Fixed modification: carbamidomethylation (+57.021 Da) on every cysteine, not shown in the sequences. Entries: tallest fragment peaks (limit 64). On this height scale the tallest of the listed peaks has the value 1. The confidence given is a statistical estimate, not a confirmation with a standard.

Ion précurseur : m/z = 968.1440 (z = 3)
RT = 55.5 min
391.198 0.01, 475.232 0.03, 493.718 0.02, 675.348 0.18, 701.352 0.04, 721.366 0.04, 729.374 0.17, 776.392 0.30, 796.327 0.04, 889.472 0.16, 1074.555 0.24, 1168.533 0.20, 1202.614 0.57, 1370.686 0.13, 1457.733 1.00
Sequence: AGGSSLDIVVSESGWPSAGAGQLTSIDNAR - 90%
PTMs: none; Elemental formula: C122H196N36O46; Error: -0.1 ppm; Bond coverage: 8 of 29; Stretches of unproven order: A1-I8, V9-S13, G14-W15, P16-A20, G21-Q22, S25-I26, D27-R30
Annotation:
391.198 0.01 = ?, 475.232 0.03 = y4, 493.718 0.02 = ?, 675.348 0.18 = y6, 701.352 0.04 = b8, 721.366 0.04 = ?, 729.374 0.17 = y15++, 776.392 0.30 = y7, 796.327 0.04 = ?, 889.472 0.16 = y8, 1074.555 0.24 = y10, 1168.533 0.20 = ?, 1202.614 0.57 = b13, 1370.686 0.13 = ?, 1457.733 1.00 = y15

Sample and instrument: Cleavage enzyme: trypsin. Acquisition instrument: Q Exactive.